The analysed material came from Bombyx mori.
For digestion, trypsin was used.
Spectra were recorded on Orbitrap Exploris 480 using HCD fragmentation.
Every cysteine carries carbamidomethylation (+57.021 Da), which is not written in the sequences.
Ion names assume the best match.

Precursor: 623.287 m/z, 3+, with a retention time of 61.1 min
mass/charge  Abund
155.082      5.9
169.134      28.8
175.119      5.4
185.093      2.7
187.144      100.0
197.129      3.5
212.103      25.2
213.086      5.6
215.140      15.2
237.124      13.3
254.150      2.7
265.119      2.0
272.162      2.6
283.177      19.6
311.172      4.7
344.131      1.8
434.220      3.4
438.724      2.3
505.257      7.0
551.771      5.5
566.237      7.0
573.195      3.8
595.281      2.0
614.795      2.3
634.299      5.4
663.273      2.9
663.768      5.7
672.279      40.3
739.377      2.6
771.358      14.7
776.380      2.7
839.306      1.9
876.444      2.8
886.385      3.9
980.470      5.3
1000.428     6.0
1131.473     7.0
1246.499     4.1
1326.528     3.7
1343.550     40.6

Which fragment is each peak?
m/z 175.12: y1
m/z 434.22: y3
m/z 505.26: y4
m/z 634.30: y5
m/z 771.36: y6
m/z 886.39: y7
m/z 1000.43: y8
m/z 1131.47: y9
m/z 566.24: y9^2
m/z 1246.50: y10
m/z 1343.55: y11
m/z 672.28: y11^2
m/z 215.14: b2
m/z 272.16: b3
m/z 1326.53: y11-NH3
m/z 663.27: y11-H2O^2
m/z 663.77: y11-NH3^2
m/z 197.13: b2-H2O
m/z 254.15: b3-H2O
m/z 311.17: b4-H2O
m/z 187.14: a2
m/z 155.08: internal GP
m/z 185.09: internal PD-CO
m/z 212.10: internal GGP
m/z 213.09: internal PD
m/z 344.13: internal PDM
m/z 573.20: internal PDMND

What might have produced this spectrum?
TLGGPVPDMNDHEAMQR
Conf.: near certain, 99%
Lower-ranked matches: nothing close

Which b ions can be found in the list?
b2 and b3.

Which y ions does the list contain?
y1, y3, y4, y5, y6, y7, y8, y9, y10 and y11.

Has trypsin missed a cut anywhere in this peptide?
There are none.

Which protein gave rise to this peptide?
Mitochondrial import receptor subunit TOM20 homolog (A0A8R2AGQ8), residues 57 to 73.